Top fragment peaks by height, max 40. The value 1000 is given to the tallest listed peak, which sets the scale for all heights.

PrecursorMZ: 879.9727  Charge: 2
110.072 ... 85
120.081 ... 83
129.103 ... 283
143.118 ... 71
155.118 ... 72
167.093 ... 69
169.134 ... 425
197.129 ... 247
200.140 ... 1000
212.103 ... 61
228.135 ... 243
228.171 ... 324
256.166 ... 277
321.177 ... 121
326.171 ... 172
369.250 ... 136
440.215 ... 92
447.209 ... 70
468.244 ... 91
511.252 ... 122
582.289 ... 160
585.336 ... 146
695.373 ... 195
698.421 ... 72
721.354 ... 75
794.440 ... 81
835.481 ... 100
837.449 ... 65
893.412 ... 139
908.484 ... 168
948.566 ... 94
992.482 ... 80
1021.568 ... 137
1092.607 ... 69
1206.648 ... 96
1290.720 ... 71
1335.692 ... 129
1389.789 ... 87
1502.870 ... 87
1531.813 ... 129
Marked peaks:
  321.177 y3 +SSK
  468.244 y4 +F
  582.289 y5 +N
  695.373 y6 +L
  794.440 y7 +V
  908.484 y8 +N
  1021.568 y9 +L
  1092.607 y10 +A
  1206.648 y11 +N
  1335.692 y12 +E
  1531.813 y14 +PV
  228.135 b2 +[+57.0215]-GL
  129.103 y1-H2O
  721.354 b7-NH3
  200.140 a2
  169.134 int(PV-CO)
  197.129 int(PV)
  326.171 int(PVE)
  440.215 int(PVEN)
  511.252 int(PVENA)
  120.081 F immonium
Peptide: [+57.0215]-GLPVENALNVLNFSSK (prob. 65%)
Neutral mass: 1757.931 Da

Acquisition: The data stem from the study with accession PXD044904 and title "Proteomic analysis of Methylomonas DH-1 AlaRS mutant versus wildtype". Sample: Methylomonas sp. The study asks why a single-point mutation (L219M) in alanyl-tRNA synthetase raises lactate tolerance in the methanotroph Methylomonas sp. DH-1. Whole-cell proteomes of strains carrying wild-type AlaRS or AlaRS L219M were compared under normal growth and lactate stress. Sample details: strain: DH-1; material: cells; medium: nitrate mineral salts medium with 20% methane. The digestion used trypsin. The measurements used Q Exactive Plus as the mass spectrometer and HCD for fragmentation.